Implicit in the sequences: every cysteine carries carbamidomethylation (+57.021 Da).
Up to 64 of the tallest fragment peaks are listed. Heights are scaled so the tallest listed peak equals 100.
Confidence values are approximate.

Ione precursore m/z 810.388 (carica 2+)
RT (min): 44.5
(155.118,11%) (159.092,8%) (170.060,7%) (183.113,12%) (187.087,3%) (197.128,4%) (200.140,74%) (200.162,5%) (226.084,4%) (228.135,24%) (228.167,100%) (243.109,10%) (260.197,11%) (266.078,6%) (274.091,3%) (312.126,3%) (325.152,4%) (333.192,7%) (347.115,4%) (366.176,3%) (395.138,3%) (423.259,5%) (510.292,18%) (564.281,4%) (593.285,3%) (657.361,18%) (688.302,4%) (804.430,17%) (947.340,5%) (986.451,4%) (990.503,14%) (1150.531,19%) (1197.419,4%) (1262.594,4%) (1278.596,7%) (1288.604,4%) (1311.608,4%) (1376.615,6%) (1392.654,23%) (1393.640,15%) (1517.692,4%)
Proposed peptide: NINQCWFFSYIK
Conf.: 99%
Modified residues: only the fixed ones
Molecular formula: C77H106N18O19S
Calculated mass: 1618.7602 Da
Intensity explained: 53%
Cleavages seen: 9 of 11
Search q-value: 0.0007
Protein: Serine peptidase inhibitor Kazal type 8 (putative) (SPINK8, A0A5F5Q102)
Position in protein: 44-55
Order not fixed by the main ion series: N1-I2, I11-K12
Labelled peaks:
y2 260.197
y3 423.259
y4 510.292
y5 657.361
y6 804.430
y7 990.503
y8 1150.531
y9 1278.596
y10 1392.654
b2 228.135
y10-NH3^2+ 688.302
b3-NH3 325.152
a2 200.140
internal-NQ 243.109
internal-CW 347.115
immonium W 159.092

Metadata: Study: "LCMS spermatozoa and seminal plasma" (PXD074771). Species sampled: Equus caballus. Experimental condition: material: spermatozoa (semen pellet). The protein sample was treated with trypsin for digestion. Acquired on Q Exactive HF with HCD.